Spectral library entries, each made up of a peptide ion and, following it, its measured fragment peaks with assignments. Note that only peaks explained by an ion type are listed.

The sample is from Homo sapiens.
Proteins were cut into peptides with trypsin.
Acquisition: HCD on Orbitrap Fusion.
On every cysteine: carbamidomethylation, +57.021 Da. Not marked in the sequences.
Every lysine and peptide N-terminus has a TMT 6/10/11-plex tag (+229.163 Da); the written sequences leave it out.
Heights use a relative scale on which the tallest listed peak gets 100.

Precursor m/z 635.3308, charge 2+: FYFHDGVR
120.080 4 immonium F
136.076 9 immonium Y
157.097 5 internal-GV
158.092 13 y1-NH3
175.118 55 y1
230.170 81 intact tag
253.093 11 internal-HD
314.180 4 y3-NH3
331.208 100 y3
349.241 15 a1
377.237 22 b1
400.159 5 internal-FHD
409.179 5 internal-HDGV
412.718 4 b4^2+
446.238 6 y4
470.231 16 b5^2+
498.743 16 b6^2+
512.304 8 a2
540.302 28 b2
563.224 4 internal-YFHD
566.274 6 y5-NH3
583.291 6 y5
659.374 10 a3
687.366 33 b3
730.363 6 y6
796.434 4 a4
824.427 6 b4
893.437 15 y7
939.453 19 b5
Estimated confidence: 99%

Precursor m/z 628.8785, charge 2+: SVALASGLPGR
175.119 34 y1
230.169 100 intact tag
289.207 14 a1
312.166 50 y3-NH3
317.202 25 b1
329.192 23 y3
388.273 13 a2
416.267 18 b2
487.306 31 b3
499.299 7 y5
586.332 10 y6
600.387 27 b4
619.873 9 prec-H2O^2+
657.364 11 y7
671.423 9 b5
758.462 12 b6
770.445 8 y8
815.477 29 b7
841.483 20 y9
900.562 8 a8
928.561 13 b8
940.558 13 y10
Estimated confidence: 99%

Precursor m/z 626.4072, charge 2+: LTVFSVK
120.080 24 immonium F
230.169 100 intact tag
315.259 14 a1
343.255 20 b1
376.275 44 y1
444.301 13 b2
475.343 5 y2
515.374 6 a3
543.369 13 b3
562.376 13 y3
690.438 7 b4
709.443 11 y4
777.465 8 b5
808.513 6 y5
909.559 10 y6
Estimated confidence: 99%

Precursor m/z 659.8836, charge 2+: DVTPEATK
227.102 4 internal-PE
230.170 100 intact tag
345.196 65 b1
376.275 37 y1
416.269 25 a2
444.264 37 b2
477.322 16 y2
517.316 11 a3
527.300 6 b3-H2O
545.311 46 b3
548.359 24 y3
650.875 6 prec-H2O^2+
677.402 7 y4
743.412 4 a5
771.406 15 b5
774.453 73 y5
842.443 10 b6
875.501 22 y6
943.495 7 b7
974.569 12 y7
Estimated confidence: 99%

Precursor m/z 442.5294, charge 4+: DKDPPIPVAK
169.133 15 internal-PV-CO
197.128 5 internal-PV
230.170 13 intact tag
322.220 10 y4^2+
345.197 1 b1
351.731 6 b2^2+
376.275 11 y1
400.237 8 b3-H2O^2+
409.244 100 b3^2+
447.312 42 y2
457.770 47 b4^2+
506.297 9 b5^2+
546.381 14 y3
562.838 9 b6^2+
643.433 21 y4
817.475 3 b3
Estimated confidence: 99%

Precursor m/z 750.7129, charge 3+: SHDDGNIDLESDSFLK
120.081 12 immonium F
201.122 12 internal-ID-CO
203.065 4 internal-SD
215.139 4 internal-LE-CO
227.634 6 b2^2+
229.117 9 internal-ID
230.169 29 intact tag
243.133 7 internal-LE
272.088 3 internal-SDS-H2O
285.147 11 b3^2+
290.096 4 internal-SDS
317.202 5 b1
342.660 20 b4^2+
371.170 38 b5^2+
376.274 66 y1
419.189 9 b6-H2O^2+
419.682 10 b6-NH3^2+
428.192 100 b6^2+
454.259 13 b2
484.735 22 b7^2+
489.358 60 y2
533.239 10 b8-H2O^2+
533.735 29 b8-NH3^2+
542.247 97 b8^2+
569.285 17 b3
598.789 5 b9^2+
636.427 25 y3
663.312 5 b10^2+
684.312 21 b4
723.460 33 y4
741.333 12 b5
827.385 7 a6
837.371 3 b6-H2O
855.377 48 b6
907.502 3 y6-H2O
925.516 36 y6
940.465 6 a7
968.464 8 b7
1036.553 6 y7-H2O
1054.555 15 y7
1066.460 4 b8-NH3
1083.486 33 b8
1167.642 5 y8
1196.569 4 b9
1282.672 6 y9
1325.613 3 b10
Estimated confidence: 99%